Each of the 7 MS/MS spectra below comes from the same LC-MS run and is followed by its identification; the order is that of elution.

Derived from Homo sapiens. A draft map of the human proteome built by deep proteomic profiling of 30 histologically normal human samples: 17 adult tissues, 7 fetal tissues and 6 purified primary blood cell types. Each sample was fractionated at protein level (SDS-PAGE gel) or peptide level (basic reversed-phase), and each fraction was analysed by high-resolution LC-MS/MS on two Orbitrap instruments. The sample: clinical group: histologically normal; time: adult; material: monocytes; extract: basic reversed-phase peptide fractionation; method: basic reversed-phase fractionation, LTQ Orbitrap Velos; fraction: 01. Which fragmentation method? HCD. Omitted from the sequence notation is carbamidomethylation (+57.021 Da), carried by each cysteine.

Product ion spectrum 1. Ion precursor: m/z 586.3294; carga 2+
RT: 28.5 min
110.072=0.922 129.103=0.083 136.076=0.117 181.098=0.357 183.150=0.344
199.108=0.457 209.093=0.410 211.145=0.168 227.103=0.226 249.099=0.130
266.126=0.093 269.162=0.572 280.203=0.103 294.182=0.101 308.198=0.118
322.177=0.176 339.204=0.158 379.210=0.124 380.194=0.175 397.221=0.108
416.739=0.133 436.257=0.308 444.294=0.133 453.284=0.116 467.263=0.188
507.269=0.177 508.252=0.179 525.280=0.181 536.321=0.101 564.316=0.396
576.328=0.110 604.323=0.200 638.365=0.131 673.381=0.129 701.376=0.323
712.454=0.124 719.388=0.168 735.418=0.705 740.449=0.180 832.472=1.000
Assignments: 110.072 -> H immonium, 183.150 -> int(PL-CO), 199.108 -> a2, 209.093 -> b2-H2O, 211.145 -> int(PL), 227.103 -> b2, 266.126 -> int(QH), 269.162 -> y2, 308.198 -> int(PLP), 322.177 -> b3-H2O, 339.204 -> int(PIQ), 379.210 -> y3-H2O, 380.194 -> y3-NH3, 397.221 -> y3, 416.739 -> y7^2, 436.257 -> int(PPIQ), 467.263 -> int(PIQQ), 507.269 -> y4-H2O, 508.252 -> y4-NH3, 525.280 -> y4, 564.316 -> int(PPIQQ), 604.323 -> int(PIQQH), 638.365 -> y5, 701.376 -> int(PPIQQH), 735.418 -> y6, 832.472 -> y7
Ranked matches:
1. EPLPPIQQHI [0.99]
Monoisotopic mass: 1170.6397 Da; Share of listed intensity explained: 80%; Protein: X-ray repair cross-complementing protein 5 (XRCC5, P13010)

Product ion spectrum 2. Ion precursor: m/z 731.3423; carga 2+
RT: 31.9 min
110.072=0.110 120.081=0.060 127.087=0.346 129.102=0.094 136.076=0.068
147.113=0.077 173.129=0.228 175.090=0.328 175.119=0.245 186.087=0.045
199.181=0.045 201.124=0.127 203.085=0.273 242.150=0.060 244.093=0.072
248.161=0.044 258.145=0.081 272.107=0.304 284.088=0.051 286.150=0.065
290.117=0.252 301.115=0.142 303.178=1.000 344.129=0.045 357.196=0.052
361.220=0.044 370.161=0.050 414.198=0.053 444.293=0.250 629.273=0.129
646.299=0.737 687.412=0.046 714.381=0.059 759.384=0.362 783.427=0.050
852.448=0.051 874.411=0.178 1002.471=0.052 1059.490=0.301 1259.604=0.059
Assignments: 173.129 -> int(SL-CO), 175.090 -> a2, 175.119 -> y1, 186.087 -> int(GQ), 201.124 -> int(SL), 203.085 -> b2, 244.093 -> int(QD), 258.145 -> int(SLG), 272.107 -> b3-H2O, 286.150 -> y2-NH3, 290.117 -> b3, 301.115 -> int(GQD), 303.178 -> y2, 344.129 -> int(PMD), 414.198 -> int(LGQD), 629.273 -> y5-NH3, 646.299 -> y5, 759.384 -> y6, 874.411 -> y7, 1002.471 -> y8, 1059.490 -> y9, 1259.604 -> y11
Ranked matches:
1. AMSLGQDIPMDQR [0.99]
Monoisotopic mass: 1460.6752 Da; Share of listed intensity explained: 77%; Protein: E3 ubiquitin-protein ligase HUWE1 (HUWE1, Q7Z6Z7)

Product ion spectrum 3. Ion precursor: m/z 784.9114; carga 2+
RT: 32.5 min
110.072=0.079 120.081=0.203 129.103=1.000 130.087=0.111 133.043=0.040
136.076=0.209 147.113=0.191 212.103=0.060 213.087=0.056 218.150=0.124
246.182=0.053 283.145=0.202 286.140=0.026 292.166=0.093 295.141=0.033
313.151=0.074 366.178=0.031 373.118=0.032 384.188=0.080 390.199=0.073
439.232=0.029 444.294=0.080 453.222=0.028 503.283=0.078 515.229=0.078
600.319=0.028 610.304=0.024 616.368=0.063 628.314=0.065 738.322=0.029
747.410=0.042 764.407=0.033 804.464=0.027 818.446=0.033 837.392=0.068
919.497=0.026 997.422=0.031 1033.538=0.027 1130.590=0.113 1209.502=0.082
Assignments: 120.081 -> F immonium, 129.103 -> y1-H2O, 130.087 -> y1-NH3, 136.076 -> Y immonium, 147.113 -> y1, 212.103 -> int(PN), 218.150 -> y2, 283.145 -> a2, 286.140 -> int(LGD), 292.166 -> int(YK), 295.141 -> int(PNT-H2O), 313.151 -> int(PNT), 384.188 -> int(PNTA), 390.199 -> y4, 439.232 -> b3, 503.283 -> y5, 515.229 -> int(PNTAM), 616.368 -> y6, 628.314 -> int(PNTAML), 747.410 -> y7, 818.446 -> y8, 919.497 -> y9, 1033.538 -> y10, 1130.590 -> y11
Ranked matches:
1. FYKPNTAMLLGDAK [0.99]
Monoisotopic mass: 1567.8069 Da; Share of listed intensity explained: 81%; Protein: NAD(P) transhydrogenase, mitochondrial (NNT, Q13423)

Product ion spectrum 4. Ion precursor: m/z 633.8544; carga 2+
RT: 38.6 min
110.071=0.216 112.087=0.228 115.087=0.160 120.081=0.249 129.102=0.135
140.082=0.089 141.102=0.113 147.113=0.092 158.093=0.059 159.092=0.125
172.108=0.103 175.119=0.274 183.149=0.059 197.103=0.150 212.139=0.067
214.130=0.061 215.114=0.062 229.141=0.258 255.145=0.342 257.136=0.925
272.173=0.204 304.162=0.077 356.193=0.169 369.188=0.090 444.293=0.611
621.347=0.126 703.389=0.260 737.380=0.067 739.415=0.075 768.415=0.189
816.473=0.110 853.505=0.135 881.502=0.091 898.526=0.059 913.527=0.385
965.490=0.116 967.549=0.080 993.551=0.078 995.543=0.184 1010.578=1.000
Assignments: 112.087 -> R-NH3 immonium, 120.081 -> F immonium, 158.093 -> y1-NH3, 175.119 -> y1, 229.141 -> a2, 255.145 -> y2-NH3, 257.136 -> b2, 272.173 -> y2, 369.188 -> y3-NH3, 621.347 -> b6, 703.389 -> y6, 768.415 -> b7, 816.473 -> y7, 853.505 -> a8, 881.502 -> b8, 913.527 -> y8, 967.549 -> a9, 993.551 -> y9-NH3, 995.543 -> b9, 1010.578 -> y9
Ranked matches:
1. (carb)-GRPPLGFLNPR [0.99]
Monoisotopic mass: 1265.6993 Da; Share of listed intensity explained: 67%; Protein: Tripeptidyl-peptidase 1 (TPP1, O14773)

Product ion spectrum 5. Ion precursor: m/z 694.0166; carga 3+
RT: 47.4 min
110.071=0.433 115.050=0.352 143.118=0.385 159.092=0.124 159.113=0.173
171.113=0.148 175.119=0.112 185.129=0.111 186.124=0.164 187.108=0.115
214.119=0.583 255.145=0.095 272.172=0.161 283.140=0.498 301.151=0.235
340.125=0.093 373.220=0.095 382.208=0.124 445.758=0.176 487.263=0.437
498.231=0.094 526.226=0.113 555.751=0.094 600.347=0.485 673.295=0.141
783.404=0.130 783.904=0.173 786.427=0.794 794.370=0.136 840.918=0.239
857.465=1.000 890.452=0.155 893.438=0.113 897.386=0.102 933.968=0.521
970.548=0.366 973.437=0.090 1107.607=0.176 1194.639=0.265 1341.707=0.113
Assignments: 110.071 -> H immonium, 115.050 -> b1, 159.092 -> W immonium, 159.113 -> int(VS-CO), 175.119 -> y1, 185.129 -> int(LA), 186.124 -> a2, 187.108 -> int(VS), 214.119 -> b2, 255.145 -> y2-NH3, 272.172 -> y2, 283.140 -> b3-H2O, 301.151 -> b3, 340.125 -> int(DSH), 373.220 -> y3, 382.208 -> b4-H2O, 487.263 -> y4, 555.751 -> b10^2, 600.347 -> y5, 783.404 -> y13^2, 783.904 -> y13^2 iso1, 786.427 -> y6, 840.918 -> y14^2, 857.465 -> y7, 890.452 -> y15^2, 933.968 -> y16^2, 970.548 -> y8, 973.437 -> b9, 1107.607 -> y9, 1194.639 -> y10, 1341.707 -> y11
Ranked matches:
1. (carb)-AVSVDSHFSHLAWINTPR [0.99]
Monoisotopic mass: 2079.0286 Da; Share of listed intensity explained: 86%; Protein: Thioredoxin-dependent peroxide reductase, mitochondrial (PRDX3, P30048)

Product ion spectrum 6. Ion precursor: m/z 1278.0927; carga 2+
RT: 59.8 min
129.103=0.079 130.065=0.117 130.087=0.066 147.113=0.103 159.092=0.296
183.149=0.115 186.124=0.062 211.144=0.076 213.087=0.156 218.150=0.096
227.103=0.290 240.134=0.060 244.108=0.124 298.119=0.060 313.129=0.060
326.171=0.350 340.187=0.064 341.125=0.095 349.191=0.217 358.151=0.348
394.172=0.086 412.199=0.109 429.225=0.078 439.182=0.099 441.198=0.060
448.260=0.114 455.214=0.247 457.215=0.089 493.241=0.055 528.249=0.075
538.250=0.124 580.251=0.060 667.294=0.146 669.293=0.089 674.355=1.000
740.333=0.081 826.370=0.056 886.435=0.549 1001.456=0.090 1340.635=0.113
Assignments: 129.103 -> y1-H2O, 130.087 -> y1-NH3, 147.113 -> y1, 159.092 -> W immonium, 183.149 -> int(PI-CO), 211.144 -> int(PI), 213.087 -> int(DP), 218.150 -> y2, 227.103 -> int(PE), 244.108 -> b2, 326.171 -> int(DPI), 340.187 -> int(PIE), 341.125 -> b3-NH3, 349.191 -> y3, 358.151 -> b3, 429.225 -> a4, 439.182 -> int(PDPE), 441.198 -> int(DPEV), 448.260 -> y4, 455.214 -> int(DPIE), 457.215 -> b4, 528.249 -> int(PEVMA), 538.250 -> int(PDPEV), 667.294 -> int(PIEDPD), 669.293 -> int(PDPEVM), 674.355 -> y6, 826.370 -> b8-NH3, 886.435 -> y8, 1001.456 -> y9, 1340.635 -> y12
Ranked matches:
1. WGNVGTVEWADPIEDPDPEVMAK [0.99]
Monoisotopic mass: 2554.1686 Da; Share of listed intensity explained: 88%; Protein: Heterogeneous nuclear ribonucleoprotein Q (SYNCRIP, O60506)

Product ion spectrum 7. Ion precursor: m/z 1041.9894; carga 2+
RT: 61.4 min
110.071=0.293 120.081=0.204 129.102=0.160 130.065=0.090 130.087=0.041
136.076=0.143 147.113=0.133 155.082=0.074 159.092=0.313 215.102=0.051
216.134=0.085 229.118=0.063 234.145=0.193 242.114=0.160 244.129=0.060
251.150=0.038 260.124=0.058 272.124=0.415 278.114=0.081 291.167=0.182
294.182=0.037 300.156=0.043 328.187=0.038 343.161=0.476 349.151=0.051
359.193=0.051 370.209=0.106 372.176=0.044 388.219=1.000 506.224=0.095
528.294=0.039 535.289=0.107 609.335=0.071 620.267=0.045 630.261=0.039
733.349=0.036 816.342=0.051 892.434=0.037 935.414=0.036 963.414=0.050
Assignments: 110.071 -> H immonium, 120.081 -> F immonium, 129.102 -> y1-H2O, 130.087 -> y1-NH3, 136.076 -> Y immonium, 147.113 -> y1, 155.082 -> int(PG), 159.092 -> W immonium, 216.134 -> y2-H2O, 234.145 -> y2, 242.114 -> int(PGS), 244.129 -> a2, 251.150 -> int(LH), 272.124 -> b2, 278.114 -> int(YN), 291.167 -> y3, 343.161 -> b3, 349.151 -> int(AYN), 370.209 -> y4-H2O, 388.219 -> y4, 506.224 -> b4, 535.289 -> y5, 620.267 -> b5, 733.349 -> b6, 892.434 -> y8
Ranked matches:
1. (carb)-DLAYNLHSAYGNWFPGSK [0.99]
Monoisotopic mass: 2081.9595 Da; Share of listed intensity explained: 86%; Protein: Pre-mRNA-processing-splicing factor 8 (PRPF8, Q6P2Q9)